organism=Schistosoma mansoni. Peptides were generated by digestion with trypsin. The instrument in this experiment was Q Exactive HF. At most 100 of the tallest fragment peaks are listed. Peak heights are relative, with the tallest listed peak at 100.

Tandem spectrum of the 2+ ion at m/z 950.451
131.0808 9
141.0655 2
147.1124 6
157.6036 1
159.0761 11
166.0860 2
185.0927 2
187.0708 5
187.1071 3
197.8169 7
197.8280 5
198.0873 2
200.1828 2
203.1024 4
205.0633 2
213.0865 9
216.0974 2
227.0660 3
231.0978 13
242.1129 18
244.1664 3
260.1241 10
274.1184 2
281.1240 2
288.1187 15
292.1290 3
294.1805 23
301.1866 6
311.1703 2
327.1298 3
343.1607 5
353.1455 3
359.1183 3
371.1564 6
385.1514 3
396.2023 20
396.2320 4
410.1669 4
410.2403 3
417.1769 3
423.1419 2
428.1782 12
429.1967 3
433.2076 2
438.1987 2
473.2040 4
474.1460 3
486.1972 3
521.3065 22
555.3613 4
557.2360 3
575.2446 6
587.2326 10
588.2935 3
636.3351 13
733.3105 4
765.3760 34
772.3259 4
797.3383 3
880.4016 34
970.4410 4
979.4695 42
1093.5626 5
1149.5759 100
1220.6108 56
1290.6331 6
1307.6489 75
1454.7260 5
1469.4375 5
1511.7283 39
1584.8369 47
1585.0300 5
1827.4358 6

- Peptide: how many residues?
  Residue count: 18.

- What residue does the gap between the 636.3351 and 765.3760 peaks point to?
  The distance between the peaks is 129.0409, which fits the residue mass of glutamate (E), 129.0426.

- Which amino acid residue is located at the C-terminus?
  K, that is, lysine.

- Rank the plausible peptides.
  - SATEGFSAGLVDEDNIFK [99%]

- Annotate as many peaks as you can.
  [(131.0808, "a2"), (141.0655, "b2-H2O"), (147.1124, "y1"), (159.0761, "b2"), (187.0708, "internal EG"), (198.0873, "internal SAG-H2O"), (203.1024, "internal TE-CO"), (213.0865, "internal TE-H2O"), (216.0974, "internal SAG"), (231.0978, "internal TE"), (242.1129, "b3-H2O"), (260.1241, "b3"), (274.1184, "internal GFS-H2O"), (288.1187, "internal TEG"), (292.1290, "internal GFS"), (294.1805, "y2"), (343.1607, "internal DNI"), (359.1183, "internal EDN"), (371.1564, "b4-H2O"), (428.1782, "b5-H2O"), (474.1460, "internal DEDN"), (521.3065, "y4"), (575.2446, "b6-H2O"), (636.3351, "y5"), (733.3105, "b8-H2O"), (765.3760, "y6"), (880.4016, "y7"), (979.4695, "y8"), (1149.5759, "y10"), (1220.6108, "y11"), (1307.6489, "y12"), (1511.7283, "y14")]

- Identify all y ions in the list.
  y1, y2, y4, y5, y6, y7, y8, y10, y11, y12 and y14.